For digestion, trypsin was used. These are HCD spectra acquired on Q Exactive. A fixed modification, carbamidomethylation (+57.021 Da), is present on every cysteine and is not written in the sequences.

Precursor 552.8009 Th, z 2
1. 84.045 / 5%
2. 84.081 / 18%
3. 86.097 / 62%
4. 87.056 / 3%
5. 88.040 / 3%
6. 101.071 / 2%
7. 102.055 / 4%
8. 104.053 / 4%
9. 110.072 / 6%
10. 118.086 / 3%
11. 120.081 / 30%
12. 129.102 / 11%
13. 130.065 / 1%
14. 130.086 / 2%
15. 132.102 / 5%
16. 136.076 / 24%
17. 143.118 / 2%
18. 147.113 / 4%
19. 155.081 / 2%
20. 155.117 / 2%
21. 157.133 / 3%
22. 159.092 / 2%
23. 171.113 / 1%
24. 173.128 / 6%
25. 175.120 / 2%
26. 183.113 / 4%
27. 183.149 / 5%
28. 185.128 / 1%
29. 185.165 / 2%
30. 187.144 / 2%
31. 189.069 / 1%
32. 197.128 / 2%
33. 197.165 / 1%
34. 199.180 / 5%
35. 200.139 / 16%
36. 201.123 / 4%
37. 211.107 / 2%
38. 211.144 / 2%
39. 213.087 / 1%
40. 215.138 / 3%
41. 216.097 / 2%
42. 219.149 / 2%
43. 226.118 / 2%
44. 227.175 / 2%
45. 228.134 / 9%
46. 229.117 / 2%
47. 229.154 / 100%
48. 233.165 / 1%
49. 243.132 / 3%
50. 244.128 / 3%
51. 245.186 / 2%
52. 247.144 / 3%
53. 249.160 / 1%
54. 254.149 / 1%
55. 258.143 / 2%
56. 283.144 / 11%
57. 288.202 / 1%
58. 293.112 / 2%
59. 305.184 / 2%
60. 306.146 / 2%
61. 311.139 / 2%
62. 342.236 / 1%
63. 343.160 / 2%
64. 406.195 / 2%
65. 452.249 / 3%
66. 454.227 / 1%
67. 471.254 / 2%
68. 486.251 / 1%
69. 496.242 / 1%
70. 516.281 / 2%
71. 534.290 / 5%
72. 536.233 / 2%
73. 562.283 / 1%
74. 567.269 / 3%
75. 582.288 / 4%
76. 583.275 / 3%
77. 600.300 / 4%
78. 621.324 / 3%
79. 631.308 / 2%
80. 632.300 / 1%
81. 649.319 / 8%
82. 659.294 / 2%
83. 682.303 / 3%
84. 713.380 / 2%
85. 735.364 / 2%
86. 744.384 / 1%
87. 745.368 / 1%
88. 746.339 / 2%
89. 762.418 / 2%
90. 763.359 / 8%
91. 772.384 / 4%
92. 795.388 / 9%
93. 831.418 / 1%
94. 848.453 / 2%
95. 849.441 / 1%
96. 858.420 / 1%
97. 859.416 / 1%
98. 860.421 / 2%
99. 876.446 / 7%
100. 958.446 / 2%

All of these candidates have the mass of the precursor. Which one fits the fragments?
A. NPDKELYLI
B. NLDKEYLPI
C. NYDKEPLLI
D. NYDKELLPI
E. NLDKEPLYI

Candidate B: NLDKEYLPI.

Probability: 0.99
Peak identities:
y1+ +I 132.102
y2+ +P 229.154
y3+ +L 342.236
b2+ +NL 228.134
b3+ +D 343.160
b4+ +K 471.254
b5+ +E 600.300
b6+ +Y 763.359
b7+ +L 876.446
y2-H2O+ 211.144
b2-NH3+ 211.107
b4-NH3+ 454.227
b5-H2O+ 582.288
b5-NH3+ 583.275
b6-NH3+ 746.339
b7-NH3+ 859.416
a1+ 87.056
a2+ 200.139
a6+ 735.364
a7+ 848.453
internal-LD-CO 201.123
internal-LD 229.117
internal-DK 244.128
internal-KE 258.143
internal-EY 293.112
internal-EYL 406.195
internal-KEYL 534.290
internal-DKEY 536.233
imm. E-H2O 84.045
imm. K-NH3 84.081
imm. L/I 86.097
imm. D 88.040
imm. E 102.055
imm. Y 136.076